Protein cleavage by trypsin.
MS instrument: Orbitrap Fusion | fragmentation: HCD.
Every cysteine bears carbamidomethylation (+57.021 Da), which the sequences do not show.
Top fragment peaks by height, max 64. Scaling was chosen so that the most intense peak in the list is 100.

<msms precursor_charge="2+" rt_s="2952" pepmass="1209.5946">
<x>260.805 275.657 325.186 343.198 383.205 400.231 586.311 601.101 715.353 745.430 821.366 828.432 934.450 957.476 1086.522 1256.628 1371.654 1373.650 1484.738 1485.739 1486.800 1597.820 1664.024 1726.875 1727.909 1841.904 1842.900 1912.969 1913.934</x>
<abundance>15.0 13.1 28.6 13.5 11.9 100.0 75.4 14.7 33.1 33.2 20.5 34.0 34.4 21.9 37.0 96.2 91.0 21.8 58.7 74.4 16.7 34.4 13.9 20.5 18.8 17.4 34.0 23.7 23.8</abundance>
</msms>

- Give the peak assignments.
  y3+ +PQR: 400.23
y4+ +W: 586.31
y5+ +E: 715.35
y6+ +L: 828.43
y7+ +E: 957.48
y8+ +E: 1086.52
y10+ +GL: 1256.63
y11+ +D: 1371.65
y12+ +L: 1484.74
y13+ +L: 1597.82
y14+ +E: 1726.88
y15+ +D: 1841.90
b3+ +ITQ: 343.20
b7+: 821.37
b8+ +L: 934.45
y3-NH3+: 383.21
b3-H2O+: 325.19
y12+ 13C: 1485.74
y15+ 13C: 1842.90

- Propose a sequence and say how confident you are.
  ITQYADELLDGLEELEWPQR
Probability correct: 99%